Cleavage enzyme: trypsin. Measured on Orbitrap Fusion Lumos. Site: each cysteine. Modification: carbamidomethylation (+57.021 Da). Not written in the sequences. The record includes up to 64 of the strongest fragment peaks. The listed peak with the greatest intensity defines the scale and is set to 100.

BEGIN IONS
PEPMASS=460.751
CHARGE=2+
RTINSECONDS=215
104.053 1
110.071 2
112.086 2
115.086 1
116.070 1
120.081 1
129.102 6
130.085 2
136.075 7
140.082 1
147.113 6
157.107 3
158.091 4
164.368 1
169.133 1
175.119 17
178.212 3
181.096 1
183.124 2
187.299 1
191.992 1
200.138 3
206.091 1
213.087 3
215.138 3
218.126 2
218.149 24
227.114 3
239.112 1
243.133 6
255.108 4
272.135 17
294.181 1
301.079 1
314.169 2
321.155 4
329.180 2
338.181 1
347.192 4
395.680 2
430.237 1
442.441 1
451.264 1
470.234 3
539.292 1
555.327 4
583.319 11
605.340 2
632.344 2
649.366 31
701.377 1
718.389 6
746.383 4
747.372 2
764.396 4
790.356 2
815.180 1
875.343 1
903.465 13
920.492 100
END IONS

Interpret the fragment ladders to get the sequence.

Precursor m/z 460.751 at 2+ works out to 919.487 Da neutral mass.

The y ladder begins at 19.018 (water plus a proton) and is read from the C-terminus:
y1 175.119: +156.101 = R
y2 338.181: +163.062 = Y
y3 451.264: +113.083 = L/I
y5 649.366: +198.102 = a gap consistent with P + T
y6 764.396: +115.030 = D
Remaining mass between the last y ion and MH+: 156.10 = R

With a proton (1.007) as the starting point, the b ladder from the N-terminus reads:
b2 272.135: +271.128 = a gap consistent with D + R
b4 470.234: +198.099 = a gap consistent with P + T
b5 583.319: +113.085 = L/I
b6 746.383: +163.064 = Y
Remaining mass between the last b ion and MH+ - H2O: 156.10 = R

Partial sequence: RD[gap 198.099]LYR. Any L could be I.

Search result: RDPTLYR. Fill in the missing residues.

198.099: PT, 198.100 by calculation
Total: 919.488 Da calculated, 919.487 Da from the precursor.

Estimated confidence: 99%
Peak annotations: 920.492 precursor, 649.366 y5, 272.135 b2, 175.119 y1, 583.319 b5, 136.075 imm Y, 718.389 a6, 321.155 y2-17, 158.091 y1-17, 555.327 a5, 746.383 b6, 255.108 b2-17, 764.396 y6, 470.234 b4, 157.107 y1-18, 112.086 imm R-17, 632.344 y5-17, 747.372 y6-17, 338.181 y2, 451.264 y3